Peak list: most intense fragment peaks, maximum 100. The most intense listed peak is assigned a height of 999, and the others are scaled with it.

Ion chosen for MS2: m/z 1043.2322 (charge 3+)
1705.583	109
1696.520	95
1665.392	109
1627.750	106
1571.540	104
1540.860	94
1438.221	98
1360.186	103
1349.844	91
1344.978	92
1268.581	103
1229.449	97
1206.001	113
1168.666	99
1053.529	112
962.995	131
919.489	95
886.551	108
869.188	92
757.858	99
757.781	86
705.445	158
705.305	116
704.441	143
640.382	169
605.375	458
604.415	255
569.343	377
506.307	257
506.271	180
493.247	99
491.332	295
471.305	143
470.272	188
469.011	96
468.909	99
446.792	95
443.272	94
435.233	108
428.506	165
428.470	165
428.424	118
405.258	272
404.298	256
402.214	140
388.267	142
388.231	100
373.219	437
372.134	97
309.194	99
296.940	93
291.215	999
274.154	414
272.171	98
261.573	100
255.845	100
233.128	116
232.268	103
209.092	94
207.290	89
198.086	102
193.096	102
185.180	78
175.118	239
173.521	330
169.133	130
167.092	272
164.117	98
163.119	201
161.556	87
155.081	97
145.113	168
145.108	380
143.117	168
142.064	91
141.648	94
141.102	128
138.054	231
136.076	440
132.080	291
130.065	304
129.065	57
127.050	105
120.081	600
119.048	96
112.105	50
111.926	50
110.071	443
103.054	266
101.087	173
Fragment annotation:
ion	m/z
y1	291.215
imm. F	120.081
y4	605.375
imm. H	110.071
b2	373.219
b1	274.154
cleaved tag	145.108
b4	569.343
y2	405.258
y3	506.307
b3	470.272
b5	640.382
y5	704.441
y2-NH3	388.231
Putative peptide: [iTRAQ4plex]-EVPVASGSGFIVSEDGLIVTNAHVVTNK[iTRAQ4plex]
Posterior probability: 0.90
Modifications: an iTRAQ 4-plex tag on the N-terminus and an iTRAQ 4-plex tag on K28; Molecular formula: C133[13C]6H227N35[15N]2O44; Matched intensity: 34%; Cleavages seen: 10 of 27; Organism: Homo sapiens

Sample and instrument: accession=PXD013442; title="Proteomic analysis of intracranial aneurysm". The origin of the sample is Homo sapiens. The study examines the proteomic basis of intracranial aneurysm formation, rupture and subsequent cerebral vasospasm. Pooled brain vessel tissue and serum from three patient subgroups with intracranial aneurysm and a control group without cerebrovascular disorder were compared by iTRAQ labelling, with each run holding all four groups. Conditions of this sample: material: brain vessel tissue; groups in itraq mix: control and three intracranial aneurysm subgroups (pooled). Digestion enzyme: trypsin. Instrument: LTQ Orbitrap (fragmentation by HCD).